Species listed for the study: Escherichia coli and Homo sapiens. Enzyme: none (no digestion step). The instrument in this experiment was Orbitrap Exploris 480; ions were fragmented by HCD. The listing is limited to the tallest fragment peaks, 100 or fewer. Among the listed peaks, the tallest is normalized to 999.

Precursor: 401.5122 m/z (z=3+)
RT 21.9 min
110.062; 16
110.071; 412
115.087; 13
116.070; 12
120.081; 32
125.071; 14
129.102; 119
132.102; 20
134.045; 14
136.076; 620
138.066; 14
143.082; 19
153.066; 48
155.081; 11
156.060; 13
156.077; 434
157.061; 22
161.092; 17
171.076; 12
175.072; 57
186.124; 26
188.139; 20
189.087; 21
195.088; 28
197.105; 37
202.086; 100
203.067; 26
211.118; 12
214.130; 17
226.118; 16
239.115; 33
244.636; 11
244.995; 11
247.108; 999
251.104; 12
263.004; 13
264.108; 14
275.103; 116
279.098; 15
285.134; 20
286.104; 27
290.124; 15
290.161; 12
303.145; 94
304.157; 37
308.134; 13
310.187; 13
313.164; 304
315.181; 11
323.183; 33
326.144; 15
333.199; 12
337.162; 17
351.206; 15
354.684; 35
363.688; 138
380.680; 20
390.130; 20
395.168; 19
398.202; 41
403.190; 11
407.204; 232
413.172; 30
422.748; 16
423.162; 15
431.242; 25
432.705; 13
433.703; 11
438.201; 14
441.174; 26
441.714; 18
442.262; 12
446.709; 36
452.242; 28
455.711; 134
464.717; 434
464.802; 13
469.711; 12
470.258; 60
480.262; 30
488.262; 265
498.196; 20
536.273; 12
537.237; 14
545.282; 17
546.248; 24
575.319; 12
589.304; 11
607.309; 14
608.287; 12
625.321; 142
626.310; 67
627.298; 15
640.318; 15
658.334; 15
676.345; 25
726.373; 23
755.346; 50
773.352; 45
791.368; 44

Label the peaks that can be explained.
156.077 [y1], 303.145 [y2], 431.242 [y3], 488.262 [y4], 244.636 [y4++], 625.321 [y5], 313.164 [y5++], 726.373 [y6], 363.688 [y6++], 407.204 [y7++], 464.717 [y8++], 546.248 [y9++], 275.103 [b2], 390.130 [b3], 138.066 [y1-H2O], 285.134 [y2-H2O], 354.684 [y6-H2O++], 398.202 [y7-H2O++], 455.711 [y8-H2O++], 247.108 [a2], 161.092 [ST-CO internal], 171.076 [ST-H2O internal], 175.072 [DS-CO internal], 186.124 [GK internal], 189.087 [ST internal], 195.088 [HG internal], 203.067 [DS internal], 211.118 [TH-CO internal], 239.115 [TH internal], 251.104 [YD-CO internal], 279.098 [YD internal], 308.134 [STH-H2O internal], 323.183 [HGK internal], 326.144 [STH internal], 441.174 [DSTH internal], 110.071 [H immonium], 120.081 [F immonium], 136.076 [Y immonium]

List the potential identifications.
1) (-17.03)-QYDSTHGKFH, confident

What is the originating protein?
Glyceraldehyde-3-phosphate dehydrogenase (GAPDH, P04406, Homo sapiens), residues 48 to 57.